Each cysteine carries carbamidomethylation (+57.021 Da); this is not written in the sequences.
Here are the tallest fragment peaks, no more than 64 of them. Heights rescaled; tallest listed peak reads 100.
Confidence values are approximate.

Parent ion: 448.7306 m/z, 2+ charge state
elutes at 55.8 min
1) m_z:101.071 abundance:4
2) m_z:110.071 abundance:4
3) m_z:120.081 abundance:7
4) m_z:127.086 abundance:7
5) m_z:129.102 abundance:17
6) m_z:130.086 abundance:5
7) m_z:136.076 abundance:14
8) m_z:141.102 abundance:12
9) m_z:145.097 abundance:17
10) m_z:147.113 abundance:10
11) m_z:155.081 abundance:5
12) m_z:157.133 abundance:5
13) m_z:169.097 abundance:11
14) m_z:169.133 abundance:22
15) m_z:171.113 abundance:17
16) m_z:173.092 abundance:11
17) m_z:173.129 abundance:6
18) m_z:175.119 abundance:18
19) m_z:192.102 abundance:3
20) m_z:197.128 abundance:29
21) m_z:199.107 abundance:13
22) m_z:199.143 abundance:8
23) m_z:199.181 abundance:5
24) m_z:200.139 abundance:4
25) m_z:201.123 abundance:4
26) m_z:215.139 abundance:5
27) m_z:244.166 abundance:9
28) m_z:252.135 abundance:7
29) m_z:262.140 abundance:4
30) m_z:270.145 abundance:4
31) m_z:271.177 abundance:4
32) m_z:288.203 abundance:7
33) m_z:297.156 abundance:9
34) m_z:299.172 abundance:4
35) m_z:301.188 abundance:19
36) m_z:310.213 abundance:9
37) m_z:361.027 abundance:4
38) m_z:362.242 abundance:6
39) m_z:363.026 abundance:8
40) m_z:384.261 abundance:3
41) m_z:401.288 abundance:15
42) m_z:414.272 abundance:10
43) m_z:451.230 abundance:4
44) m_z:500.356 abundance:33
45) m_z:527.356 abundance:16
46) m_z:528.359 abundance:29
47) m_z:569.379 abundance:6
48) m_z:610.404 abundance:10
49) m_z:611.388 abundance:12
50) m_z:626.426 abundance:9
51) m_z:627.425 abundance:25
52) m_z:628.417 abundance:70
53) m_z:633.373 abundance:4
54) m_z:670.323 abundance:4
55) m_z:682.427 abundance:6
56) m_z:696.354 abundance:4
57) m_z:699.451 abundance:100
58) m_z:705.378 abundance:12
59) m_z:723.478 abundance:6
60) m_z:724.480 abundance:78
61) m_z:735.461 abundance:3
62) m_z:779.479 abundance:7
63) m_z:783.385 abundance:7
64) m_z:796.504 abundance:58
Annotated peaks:
m/z 147.113: y1+
m/z 262.140: y2+
m/z 783.385: y7+
m/z 129.102: y1-H2O+
m/z 130.086: y1-NH3+
m/z 157.133: a2+
m/z 120.081: immonium F
Call: IAMATFDK
Confidence: highly likely
Mods: none; Formula: C40H65N9O12S; Error: -0.8 ppm; Backbone bonds with an ion: 3 of 7; Neutral mass: 895.447 Da; Order taken from the database: A2-F6
Another precursor seems to contribute: TPAQVLLR/2 at m/z 449.28, with y1+ 175.119, b2+ 199.107, b3+ 270.145, y2+ 288.203, y3+ 401.288, y4+ 500.356, y5+ 628.417, y6+ 699.451, y7+ 796.504

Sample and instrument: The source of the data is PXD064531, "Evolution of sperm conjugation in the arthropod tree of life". Proteolysis was carried out with trypsin. MS instrument: Orbitrap Fusion Lumos.